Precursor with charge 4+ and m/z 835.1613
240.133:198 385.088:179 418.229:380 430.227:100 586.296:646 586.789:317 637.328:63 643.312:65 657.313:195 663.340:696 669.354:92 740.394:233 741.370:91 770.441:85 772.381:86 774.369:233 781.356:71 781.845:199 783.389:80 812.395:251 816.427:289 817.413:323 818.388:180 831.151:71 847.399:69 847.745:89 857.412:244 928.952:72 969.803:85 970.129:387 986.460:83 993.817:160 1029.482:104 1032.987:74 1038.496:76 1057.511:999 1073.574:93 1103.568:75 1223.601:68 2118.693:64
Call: KTEAPAAAGPEAK(cm)SDAAPAASDSKPSSAEPAPSSK
Probability correct: 35%
Identified fragments:
m/z 240.133: internal APA
m/z 418.229: y4
m/z 430.227: b4
m/z 669.354: b7
m/z 740.394: b8
m/z 772.381: y24+++
m/z 847.745: y26+++
m/z 857.412: y18++
m/z 970.129: y31+++
m/z 993.817: y32+++
m/z 1029.482: y22++
m/z 1057.511: y11

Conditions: Source organism: Mus musculus. The sample: genotype: wild type. Digestion: trypsin. Instrument: Q Exactive Plus; fragmentation: HCD.